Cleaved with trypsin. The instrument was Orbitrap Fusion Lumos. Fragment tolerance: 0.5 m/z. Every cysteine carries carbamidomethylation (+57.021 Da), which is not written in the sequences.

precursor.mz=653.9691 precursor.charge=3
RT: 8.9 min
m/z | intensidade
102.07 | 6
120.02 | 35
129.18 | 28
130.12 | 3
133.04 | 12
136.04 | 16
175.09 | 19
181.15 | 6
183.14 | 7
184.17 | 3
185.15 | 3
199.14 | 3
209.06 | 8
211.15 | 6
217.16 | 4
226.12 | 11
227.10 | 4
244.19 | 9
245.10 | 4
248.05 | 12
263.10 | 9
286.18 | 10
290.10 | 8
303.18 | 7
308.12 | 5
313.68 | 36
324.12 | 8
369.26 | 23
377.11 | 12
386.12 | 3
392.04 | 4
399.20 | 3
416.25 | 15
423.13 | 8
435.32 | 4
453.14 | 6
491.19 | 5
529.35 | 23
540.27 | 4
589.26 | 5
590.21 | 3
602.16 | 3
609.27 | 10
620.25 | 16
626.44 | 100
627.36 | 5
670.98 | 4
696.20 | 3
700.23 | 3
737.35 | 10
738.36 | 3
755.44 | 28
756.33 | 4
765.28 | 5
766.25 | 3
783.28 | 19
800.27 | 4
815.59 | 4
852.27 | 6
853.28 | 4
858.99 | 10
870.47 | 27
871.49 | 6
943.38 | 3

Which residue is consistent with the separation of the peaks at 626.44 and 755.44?
The difference is 129.00, which corresponds to glutamate (E), residue mass 129.04.

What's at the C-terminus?
Arginine, symbol R.

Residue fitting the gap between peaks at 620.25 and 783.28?
The peaks are 163.03 apart, matching tyrosine (Y) with residue mass 163.06.

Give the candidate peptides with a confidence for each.
DKSCEYCFDEPLLKR - 99%

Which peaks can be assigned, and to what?
* 120.02 = immonium F
* 136.04 = immonium Y
* 175.09 = y1
* 226.12 = b2-H2O
* 244.19 = b2
* 286.18 = y2-NH3
* 313.68 = y5²⁺
* 399.20 = y3-NH3
* 416.25 = y3
* 491.19 = b4
* 529.35 = y4
* 589.26 = y9²⁺
* 602.16 = b5-H2O
* 620.25 = b5
* 626.44 = y5
* 627.36 = y5 iso1
* 670.98 = y10²⁺
* 737.35 = y6-H2O
* 738.36 = y6-H2O iso1
* 755.44 = y6
* 756.33 = y6 iso1
* 765.28 = b6-H2O
* 783.28 = b6
* 815.59 = y12²⁺
* 858.99 = y13²⁺
* 870.47 = y7
* 871.49 = y7 iso1
* 943.38 = b7

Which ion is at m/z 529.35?
m/z: 529.35 | Ion: y4 | Description: the last 4 residues (LLKR), charge 1+